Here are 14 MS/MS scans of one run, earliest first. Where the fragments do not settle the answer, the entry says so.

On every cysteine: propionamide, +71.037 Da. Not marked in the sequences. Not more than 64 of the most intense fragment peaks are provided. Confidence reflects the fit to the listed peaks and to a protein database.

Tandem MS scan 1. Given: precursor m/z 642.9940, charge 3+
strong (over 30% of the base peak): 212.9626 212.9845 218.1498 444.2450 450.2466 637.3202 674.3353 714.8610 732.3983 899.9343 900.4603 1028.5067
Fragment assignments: 218.1498: y2+ +AK | 444.2450: y4+ +PE | 674.3353: y6+ +TE | 450.2466: y8++ +PK | 899.9343: y17++ | 637.3202: p-NH3+++
Proposed peptides: {"KGAVVEDAEEPKTEPEAK": 0.90}
Bonds covered: 5 of 17
Taxon: Bos taurus

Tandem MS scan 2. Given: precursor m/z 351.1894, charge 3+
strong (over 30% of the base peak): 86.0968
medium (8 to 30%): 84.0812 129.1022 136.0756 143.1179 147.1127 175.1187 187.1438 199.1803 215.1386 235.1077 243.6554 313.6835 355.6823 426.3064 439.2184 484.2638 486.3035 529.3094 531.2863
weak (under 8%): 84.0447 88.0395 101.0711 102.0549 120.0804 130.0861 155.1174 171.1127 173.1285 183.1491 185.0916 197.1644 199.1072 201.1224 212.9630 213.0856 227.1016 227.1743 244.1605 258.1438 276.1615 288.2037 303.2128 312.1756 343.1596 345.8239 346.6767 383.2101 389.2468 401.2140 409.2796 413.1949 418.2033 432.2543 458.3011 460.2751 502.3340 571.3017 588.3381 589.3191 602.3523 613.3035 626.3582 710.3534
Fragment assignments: 175.1187: y1+ +R | 312.1756: y2+ +H | 383.2101: y3+ +A | 484.2638: y4+ +T | 613.3035: y5+ +E | 710.3534: y6+ +P | 355.6823: y6++ | 413.1949: y7++ +D | 227.1743: b2+ +LL | 439.2184: b8++ | 346.6767: y6-H2O++ | 199.1803: a2+ | 84.0447: immonium E-H2O | 86.0968: immonium L/I | 88.0395: immonium D | 102.0549: immonium E
Proposed peptides: {"LLDPETAHR": 0.99}
Bonds covered: 7 of 8
Taxon: Bos taurus

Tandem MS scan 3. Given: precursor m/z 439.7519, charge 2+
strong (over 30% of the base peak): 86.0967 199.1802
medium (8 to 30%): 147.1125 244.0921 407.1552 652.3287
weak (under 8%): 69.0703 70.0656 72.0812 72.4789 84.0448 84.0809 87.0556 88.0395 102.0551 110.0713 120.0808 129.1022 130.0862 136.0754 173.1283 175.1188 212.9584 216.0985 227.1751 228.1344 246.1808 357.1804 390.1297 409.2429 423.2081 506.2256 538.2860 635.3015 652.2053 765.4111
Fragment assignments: 147.1125: y1+ +K | 246.1808: y2+ +V | 409.2429: y3+ +Y | 538.2860: y4+ +E | 652.3287: y5+ +N | 765.4111: y6+ +I | 227.1751: b2+ +LI | 129.1022: y1-H2O+ | 130.0862: y1-NH3+ | 635.3015: y5-NH3+ | 199.1802: a2+ | 216.0985: int. NE-CO | 228.1344: int. IN | 244.0921: int. NE | 407.1552: int. NEY | 506.2256: int. NEYV | 72.0812: immonium V | 84.0448: immonium E-H2O | 84.0809: immonium K-NH3 | 86.0967: immonium L/I | 87.0556: immonium N | 102.0551: immonium E | 136.0754: immonium Y
Proposed peptides: {"LINEYVK": 0.99}
Bonds covered: 6 of 6

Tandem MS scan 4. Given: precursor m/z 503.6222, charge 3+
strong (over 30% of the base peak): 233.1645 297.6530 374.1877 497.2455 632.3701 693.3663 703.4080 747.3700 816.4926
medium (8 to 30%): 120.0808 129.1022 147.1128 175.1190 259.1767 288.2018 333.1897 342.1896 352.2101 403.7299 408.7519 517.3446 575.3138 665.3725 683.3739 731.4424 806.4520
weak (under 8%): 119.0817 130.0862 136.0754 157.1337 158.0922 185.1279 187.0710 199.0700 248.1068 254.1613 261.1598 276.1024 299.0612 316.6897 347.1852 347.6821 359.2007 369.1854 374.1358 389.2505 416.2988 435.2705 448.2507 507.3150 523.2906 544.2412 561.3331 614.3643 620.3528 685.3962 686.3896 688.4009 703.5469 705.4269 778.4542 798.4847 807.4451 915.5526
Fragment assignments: 147.1128: y1+ +K | 416.2988: y3+ +LR | 517.3446: y4+ +T | 259.1767: y4++ | 632.3701: y5+ +D | 316.6897: y5++ | 703.4080: y6+ +A | 352.2101: y6++ | 816.4926: y7+ +L | 408.7519: y7++ | 915.5526: y8+ +V | 254.1613: b2+ +RP | 369.1854: b3+ +D | 497.2455: b5+ +AG | 297.6530: b6++ +P | 693.3663: b7+ +V | 347.1852: b7++ | 806.4520: b8+ +L | 403.7299: b8++ | 129.1022: y1-H2O+ | 130.0862: y1-NH3+ | 614.3643: y5-H2O+ | 685.3962: y6-H2O+ | 686.3896: y6-NH3+ | 798.4847: y7-H2O+ | 665.3725: a7+ | 778.4542: a8+ | 157.1337: int. LA-CO | 185.1279: int. LA | 187.0710: int. DA
Proposed peptides: {"RPDAGPVLADTLRK": 0.99}
Bonds covered: 10 of 13
Taxon: Bos taurus

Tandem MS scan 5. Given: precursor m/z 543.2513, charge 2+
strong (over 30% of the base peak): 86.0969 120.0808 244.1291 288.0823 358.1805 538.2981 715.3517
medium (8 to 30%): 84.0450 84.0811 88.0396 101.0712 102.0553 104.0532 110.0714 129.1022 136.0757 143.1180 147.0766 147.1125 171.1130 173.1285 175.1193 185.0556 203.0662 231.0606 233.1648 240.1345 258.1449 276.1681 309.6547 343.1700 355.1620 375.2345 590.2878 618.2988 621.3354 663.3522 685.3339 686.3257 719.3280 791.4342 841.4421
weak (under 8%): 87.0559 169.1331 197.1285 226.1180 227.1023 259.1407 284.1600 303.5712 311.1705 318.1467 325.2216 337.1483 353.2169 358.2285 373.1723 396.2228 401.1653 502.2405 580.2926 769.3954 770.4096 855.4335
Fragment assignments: 175.1193: y1+ +R | 276.1681: y2+ +T | 375.2345: y3+ +V | 538.2981: y4+ +Y | 685.3339: y5+ +M[Oxidation] | 343.1700: y5++ | 855.4335: y7+ +GL | 231.0606: b2+ +DD | 288.0823: b3+ +G | 401.1653: b4+ +L | 259.1407: y2-NH3+ | 621.3354: y5-CH4SO+ | 311.1705: y5-CH4SO++ | 88.0396: a1+ | 203.0662: a2+ | 373.1723: a4+ | 318.1467: int. GLM[Oxidation] | 86.0969: immonium L/I | 104.0532: immonium M | 136.0757: immonium Y
Proposed peptides: {"DDGLM[Oxidation]YVTR": 0.99}
Bonds covered: 7 of 8
Taxon: Bos taurus

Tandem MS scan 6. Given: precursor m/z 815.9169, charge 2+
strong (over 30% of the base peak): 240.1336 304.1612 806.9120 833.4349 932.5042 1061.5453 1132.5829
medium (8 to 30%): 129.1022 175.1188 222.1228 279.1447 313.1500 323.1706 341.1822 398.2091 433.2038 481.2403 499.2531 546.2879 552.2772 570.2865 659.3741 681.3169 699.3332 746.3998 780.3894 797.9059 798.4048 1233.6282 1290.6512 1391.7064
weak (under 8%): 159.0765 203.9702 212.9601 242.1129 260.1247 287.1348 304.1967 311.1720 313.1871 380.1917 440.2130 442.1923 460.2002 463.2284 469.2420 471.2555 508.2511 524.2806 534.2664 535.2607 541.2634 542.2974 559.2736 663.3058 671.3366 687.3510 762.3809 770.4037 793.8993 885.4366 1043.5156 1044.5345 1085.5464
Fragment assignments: 175.1188: y1+ +R | 304.1612: y2+ +E | 433.2038: y3+ +E | 546.2879: y4+ +L | 1391.7064: y11+ | 240.1336: b2+ +[Gln->pyro-Glu]-QK | 1085.5464: b9+ | 287.1348: y2-NH3+ | 687.3510: y11-H2O++ | 222.1228: b2-H2O+ | 534.2664: b9-H2O++ | 806.9120: p-H2O++
Proposed peptides: {"[Gln->pyro-Glu]-QKWMAELSKLEER": 0.90}
Bonds covered: 5 of 12
Taxon: Bos taurus

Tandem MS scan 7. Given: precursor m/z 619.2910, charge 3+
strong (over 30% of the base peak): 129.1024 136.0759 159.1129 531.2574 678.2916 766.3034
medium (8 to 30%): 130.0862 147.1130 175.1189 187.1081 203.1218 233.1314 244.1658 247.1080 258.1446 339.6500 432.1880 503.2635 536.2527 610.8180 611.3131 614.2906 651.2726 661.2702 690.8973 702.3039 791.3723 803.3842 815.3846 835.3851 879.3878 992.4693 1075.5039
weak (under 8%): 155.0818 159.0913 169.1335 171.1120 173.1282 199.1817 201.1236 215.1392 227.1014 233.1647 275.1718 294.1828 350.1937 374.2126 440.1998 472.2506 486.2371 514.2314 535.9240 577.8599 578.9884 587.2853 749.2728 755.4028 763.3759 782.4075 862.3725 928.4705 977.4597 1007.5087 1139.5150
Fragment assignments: 147.1130: y1+ +K | 275.1718: y2+ +Q | 536.2527: y4+ +NM[Oxidation] | 651.2726: y5+ +D | 766.3034: y6+ +D | 879.3878: y7+ +L | 440.1998: y7++ | 992.4693: y8+ +I | 1139.5150: y9+ +M[Oxidation] | 835.3851: y14++ | 187.1081: b2+ +SV | 977.4597: b9+ | 129.1024: y1-H2O+ | 130.0862: y1-NH3+ | 258.1446: y2-NH3+ | 472.2506: y4-CH4SO+ | 702.3039: y6-CH4SO+ | 749.2728: y6-NH3+ | 862.3725: y7-NH3+ | 928.4705: y8-CH4SO+ | 1075.5039: y9-CH4SO+ | 803.3842: y14-CH4SO++ | 486.2371: b5-H2O+ | 159.1129: a2+ | 155.0818: int. PG | 374.2126: int. M[Oxidation]IL | 432.1880: int. PGYN | 531.2574: int. PGYNV | 678.2916: int. PGYNVM[Oxidation] | 136.0759: immonium Y
Proposed peptides: {"SVPGYNVM[Oxidation]ILDDNM[Oxidation]QK": 0.99}
Bonds covered: 9 of 15
Taxon: Bos taurus

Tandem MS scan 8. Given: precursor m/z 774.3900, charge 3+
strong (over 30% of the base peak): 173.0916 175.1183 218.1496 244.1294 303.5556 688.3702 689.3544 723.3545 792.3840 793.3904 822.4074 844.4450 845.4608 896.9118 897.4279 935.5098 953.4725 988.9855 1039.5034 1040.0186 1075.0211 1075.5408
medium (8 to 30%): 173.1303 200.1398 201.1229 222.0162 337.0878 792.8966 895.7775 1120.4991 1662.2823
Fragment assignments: 218.1496: y2+ +AK | 723.3545: y6+ | 822.4074: y7+ +V | 935.5098: y8+ +I | 953.4725: y16++ | 988.9855: y17++ +A | 1039.5034: y18++ +T | 1075.0211: y19++ +A | 173.0916: b2+ +TA | 244.1294: b3+ +A | 200.1398: y2-H2O+ | 201.1229: y2-NH3+ | 897.4279: b9-H2O+
Proposed peptides: {"TAATALQEEREDAIVLCSMAK": 0.90}
Bonds covered: 8 of 20
Taxon: Bos taurus

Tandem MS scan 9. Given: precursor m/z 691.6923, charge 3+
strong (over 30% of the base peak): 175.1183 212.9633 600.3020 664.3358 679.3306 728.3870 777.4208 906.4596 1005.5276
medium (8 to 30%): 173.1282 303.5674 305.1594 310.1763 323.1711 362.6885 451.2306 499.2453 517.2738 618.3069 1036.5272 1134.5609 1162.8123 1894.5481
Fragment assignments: 175.1183: y1+ +R | 517.2738: y4+ +NLD | 664.3358: y5+ +F | 777.4208: y6+ +L | 906.4596: y7+ +E | 1005.5276: y8+ +V | 728.3870: y12++ | 618.3069: b6+ | 499.2453: b5-H2O+ | 600.3020: b6-H2O+ | 173.1282: a2+ | 323.1711: int. PPQ | 451.2306: int. PPQQ
Proposed peptides: {"LSTSQTPPQQVELFNLDR": 0.90}
Bonds covered: 7 of 17
Taxon: Bos taurus

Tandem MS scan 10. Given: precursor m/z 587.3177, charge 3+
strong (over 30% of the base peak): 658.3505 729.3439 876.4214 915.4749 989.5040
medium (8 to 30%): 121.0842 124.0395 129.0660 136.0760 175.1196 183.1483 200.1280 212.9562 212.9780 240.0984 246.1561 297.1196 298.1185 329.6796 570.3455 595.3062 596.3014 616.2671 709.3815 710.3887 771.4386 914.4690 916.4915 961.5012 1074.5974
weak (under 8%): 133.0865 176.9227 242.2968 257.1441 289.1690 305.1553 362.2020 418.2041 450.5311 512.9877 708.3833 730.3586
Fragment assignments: 175.1196: y1+ +R | 246.1561: y2+ +A | 658.3505: y6+ | 329.6796: y6++ | 771.4386: y7+ +L | 616.2671: b6+ | 729.3439: b7+ +L | 876.4214: b8+ +F | 989.5040: b9+ +L
Proposed peptides: {"RDEASGLFLLPLSDAR": 0.90}
Bonds covered: 7 of 15
Taxon: Bos taurus

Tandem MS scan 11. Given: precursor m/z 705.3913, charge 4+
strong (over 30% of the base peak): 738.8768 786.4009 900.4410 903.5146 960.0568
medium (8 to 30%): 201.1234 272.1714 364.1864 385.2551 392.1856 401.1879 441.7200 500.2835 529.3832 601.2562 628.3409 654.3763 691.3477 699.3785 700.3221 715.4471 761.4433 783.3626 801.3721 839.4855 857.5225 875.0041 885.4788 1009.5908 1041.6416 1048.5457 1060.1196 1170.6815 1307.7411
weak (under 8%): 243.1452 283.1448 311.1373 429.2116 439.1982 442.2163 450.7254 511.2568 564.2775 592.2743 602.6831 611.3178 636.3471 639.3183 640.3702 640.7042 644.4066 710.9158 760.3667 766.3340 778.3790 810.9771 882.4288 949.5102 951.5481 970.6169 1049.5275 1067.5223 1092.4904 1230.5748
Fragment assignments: 529.3832: y4+ | 644.4066: y5+ +D | 715.4471: y6+ +A | 857.5225: y8+ +AA | 970.6169: y9+ +L | 1041.6416: y10+ +A | 1170.6815: y11+ +E | 1307.7411: y12+ +H | 654.3763: y12++ | 710.9158: y13++ +L | 761.4433: y14++ +T | 810.9771: y15++ +V | 839.4855: y16++ +G | 875.0041: y17++ +A | 903.5146: y18++ +G | 602.6831: y18+++ | 960.0568: y19++ +I | 640.3702: y19+++ | 1009.5908: y20++ +V | 1060.1196: y21++ +T | 243.1452: b2+ +NK | 601.2562: b5+ +DDQ | 700.3221: b6+ +V | 801.3721: b7+ +T | 401.1879: b7++ | 900.4410: b8+ +V | 450.7254: b8++ | 951.5481: y19-NH3++ | 783.3626: b7-H2O+ | 392.1856: b7-H2O++ | 882.4288: b8-H2O+ | 441.7200: b8-H2O++ | 442.2163: b8-NH3++ | 691.3477: b14-NH3++ | 640.7042: y19+++ iso1
Proposed peptides: {"NKDDQVTVIGAGVTLHEALAAADLLKR": 0.99}
Bonds covered: 19 of 26
Taxon: Bos taurus
Further peaks fit a co-eluting peptide: SIYFQPPSFYVSAQDLPR, charge 3, m/z 705.69; its peaks: 201.1234: b2+ | 272.1714: y2+ | 364.1864: b3+ | 385.2551: y3+ | 500.2835: y4+ | 511.2568: b4+ | 628.3409: y5+ | 699.3785: y6+ | 885.4788: y8+ | 1048.5457: y9+ | 1067.5223: b9+ | 1230.5748: b10+

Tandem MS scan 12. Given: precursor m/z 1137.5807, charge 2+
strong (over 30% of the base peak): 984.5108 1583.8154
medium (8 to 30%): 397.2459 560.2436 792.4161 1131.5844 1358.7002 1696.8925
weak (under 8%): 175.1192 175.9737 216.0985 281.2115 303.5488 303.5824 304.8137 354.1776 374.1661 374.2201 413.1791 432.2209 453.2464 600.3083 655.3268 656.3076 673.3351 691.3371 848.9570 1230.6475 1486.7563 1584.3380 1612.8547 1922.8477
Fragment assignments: 175.1192: y1+ +R | 432.2209: y4+ +AAD | 984.5108: y10+ | 1131.5844: y11+ +F | 1230.6475: y12+ +V | 1358.7002: y13+ +Q | 1486.7563: y15+ +GA | 1583.8154: y16+ +P | 792.4161: y16++ | 1696.8925: y17+ +L | 848.9570: y17++ | 374.1661: b4+ | 691.3371: b7+ +GFL | 413.1791: b5-H2O+ | 560.2436: b6-H2O+ | 673.3351: b7-H2O+ | 216.0985: int. SQ | 354.1776: int. PGAQ | 453.2464: int. PGAQV
Proposed peptides: {"SASQGFLPGAQVFPGGVLEAADR": 0.90}
Bonds covered: 10 of 22
Taxon: Bos taurus

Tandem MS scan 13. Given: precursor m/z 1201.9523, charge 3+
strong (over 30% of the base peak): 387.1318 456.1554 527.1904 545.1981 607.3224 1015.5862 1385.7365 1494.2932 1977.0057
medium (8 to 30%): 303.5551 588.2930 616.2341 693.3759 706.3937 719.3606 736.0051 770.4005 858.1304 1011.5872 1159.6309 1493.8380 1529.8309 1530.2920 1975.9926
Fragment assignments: 607.3224: y5+ | 706.3937: y6+ +V | 1015.5862: y9+ +PVL | 1159.6309: y11+ +GS | 1385.7365: y13+ +PE | 693.3759: y13++ | 1975.9926: y19+ | 1977.0057: y19+ iso1
Proposed peptides: {"EMQSAAPSEPVLFLKPSTAYAPEGSPVLVPAYTR": 0.60}

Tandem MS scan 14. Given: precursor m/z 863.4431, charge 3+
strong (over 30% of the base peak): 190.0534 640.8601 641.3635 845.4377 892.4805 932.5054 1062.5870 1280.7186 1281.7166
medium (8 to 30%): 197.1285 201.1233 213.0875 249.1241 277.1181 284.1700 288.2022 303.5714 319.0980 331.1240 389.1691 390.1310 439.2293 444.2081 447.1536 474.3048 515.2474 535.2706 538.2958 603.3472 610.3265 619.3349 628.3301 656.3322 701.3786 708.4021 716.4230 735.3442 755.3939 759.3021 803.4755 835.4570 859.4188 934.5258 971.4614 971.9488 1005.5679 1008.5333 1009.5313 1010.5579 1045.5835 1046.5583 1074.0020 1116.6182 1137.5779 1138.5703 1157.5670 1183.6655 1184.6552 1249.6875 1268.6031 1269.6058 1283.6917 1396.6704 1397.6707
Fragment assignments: 288.2022: y2+ +LR | 474.3048: y4+ +SV | 603.3472: y5+ +E | 716.4230: y6+ +L | 803.4755: y7+ +S | 932.5054: y8+ +E | 1045.5835: y9+ +L | 1116.6182: y10+ +A | 389.1691: b4+ | 1157.5670: b11+
Proposed peptides: {"STEALPEKTEAVSEALESLESVLR": 0.90}
Bonds covered: 10 of 23
Taxon: Bos taurus
Further peaks fit a co-eluting peptide: EFADSLGIPFLETSAK, charge 2, m/z 862.94; its peaks: 277.1181: b2+ | 535.2706: y5+ | 892.4805: y8+ | 1005.5679: y9+ | 1062.5870: y10+

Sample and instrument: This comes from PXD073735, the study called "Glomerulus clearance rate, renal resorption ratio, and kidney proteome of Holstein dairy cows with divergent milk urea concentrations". Taxonomy: Bos taurus. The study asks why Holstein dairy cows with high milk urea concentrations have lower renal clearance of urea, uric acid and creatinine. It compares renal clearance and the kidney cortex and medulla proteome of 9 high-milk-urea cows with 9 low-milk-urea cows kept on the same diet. Recorded for this sample: strain: German Holstein; material: kidney cortex and medulla; medium: total mixed ration, 15% crude protein. The enzyme used for digestion was trypsin. Spectrometer: Q Exactive HF.